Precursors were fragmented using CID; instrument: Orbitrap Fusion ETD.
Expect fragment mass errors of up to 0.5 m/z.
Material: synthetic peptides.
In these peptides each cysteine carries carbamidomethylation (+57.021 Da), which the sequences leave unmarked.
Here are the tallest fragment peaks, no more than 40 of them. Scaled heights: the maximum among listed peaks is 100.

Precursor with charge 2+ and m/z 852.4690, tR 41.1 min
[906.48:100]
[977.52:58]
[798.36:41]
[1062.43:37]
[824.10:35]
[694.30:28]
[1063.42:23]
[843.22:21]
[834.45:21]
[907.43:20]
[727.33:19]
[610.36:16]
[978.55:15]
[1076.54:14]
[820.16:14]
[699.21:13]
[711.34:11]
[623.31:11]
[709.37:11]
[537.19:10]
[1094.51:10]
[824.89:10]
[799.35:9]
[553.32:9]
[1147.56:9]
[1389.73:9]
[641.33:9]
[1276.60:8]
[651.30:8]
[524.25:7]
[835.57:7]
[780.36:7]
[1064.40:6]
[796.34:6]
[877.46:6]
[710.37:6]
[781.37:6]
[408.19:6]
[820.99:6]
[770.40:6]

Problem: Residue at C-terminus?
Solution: The residue is arginine (R).

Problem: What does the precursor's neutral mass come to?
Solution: Computed: 1702.923 Da. Method: (m/z − 1.00728) × 2.

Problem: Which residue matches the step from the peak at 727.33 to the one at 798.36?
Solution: Spacing 71.03 -> alanine (A), residue mass 71.04.

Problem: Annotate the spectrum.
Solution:
553.32 y5
610.36 y6
906.48 y9
977.52 y10
1076.54 y11
1147.56 y12
1276.60 y13
1389.73 y14
727.33 b6
798.36 b7
1094.51 b10
709.37 b6-H2O
780.36 b7-H2O
877.46 b8-H2O
770.40 a7
843.22 parent-H2O(2+)
799.35 b7 M+1
907.43 y9 M+1
978.55 y10 M+1

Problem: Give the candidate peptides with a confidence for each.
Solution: WQIEAVAPAQGPPALR
Match probability: 0.99

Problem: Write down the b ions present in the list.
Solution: b6, b7 and b10.

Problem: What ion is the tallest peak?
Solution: m/z 906.48 is due to y9, that is, the last 9 residues (PAQGPPALR), charge 1+.

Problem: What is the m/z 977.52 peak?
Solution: The peak at m/z 977.52 comes from y10, that is, the last 10 residues (APAQGPPALR), charge 1+.

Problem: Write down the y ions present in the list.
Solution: y5, y6, y9, y10, y11, y12, y13 and y14.